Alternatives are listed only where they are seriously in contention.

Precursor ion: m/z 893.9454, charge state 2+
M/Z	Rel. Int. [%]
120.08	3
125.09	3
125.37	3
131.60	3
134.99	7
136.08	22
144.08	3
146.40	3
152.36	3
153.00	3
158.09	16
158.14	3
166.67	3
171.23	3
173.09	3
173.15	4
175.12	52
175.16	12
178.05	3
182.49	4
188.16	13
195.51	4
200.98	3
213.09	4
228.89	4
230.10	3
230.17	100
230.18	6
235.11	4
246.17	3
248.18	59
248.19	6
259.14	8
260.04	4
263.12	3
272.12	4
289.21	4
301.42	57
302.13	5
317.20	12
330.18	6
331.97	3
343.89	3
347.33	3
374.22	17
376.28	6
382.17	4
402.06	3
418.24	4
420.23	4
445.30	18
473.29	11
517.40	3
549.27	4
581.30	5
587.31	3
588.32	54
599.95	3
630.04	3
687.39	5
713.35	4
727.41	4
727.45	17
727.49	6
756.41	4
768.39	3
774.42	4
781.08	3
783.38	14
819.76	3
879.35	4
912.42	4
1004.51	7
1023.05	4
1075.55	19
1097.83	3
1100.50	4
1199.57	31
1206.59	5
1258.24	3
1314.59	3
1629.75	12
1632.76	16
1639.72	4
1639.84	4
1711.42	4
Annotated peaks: 230.17 (intact tag); 588.32 (b4+); 175.12 (y1+); 1199.57 (y11+); 136.08 (immonium Y); 1075.55 (b9+); 445.30 (a3+); 374.22 (b2+); 158.09 (y1-NH3+); 783.38 (y7+); 317.20 (b1+); 473.29 (b3+); 259.14 (y2-NH3+); 1004.51 (b8+); 330.18 (y3-NH3+); 687.39 (b5+); 1206.59 (b10+); 302.13 (int DVS); 581.30 (y5+); 756.41 (b6-H2O+); 235.11 (int YA); 1100.50 (y10+); 774.42 (b6+); 912.42 (y8+); 418.24 (y4+); 289.21 (a1+); 272.12 (int GVD); 1314.59 (y12+); 173.09 (int AT)
Peptide call: (+229.16)-SGVDVSTEAMYAATR (confidence 99%)
Mods: a TMT 6/10/11-plex tag on the N-terminus
Theoretical neutral mass: 1785.8770 Da
Error: -0.4 ppm
Explained intensity: 55%
Taxon: Mus musculus
Observed mass: 1785.876 Da

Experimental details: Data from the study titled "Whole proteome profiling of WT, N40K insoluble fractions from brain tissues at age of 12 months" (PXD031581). The sample derives from Mus musculus. Digestion protease: trypsin. The instrument was Q Exactive HF, and the fragmentation method was HCD.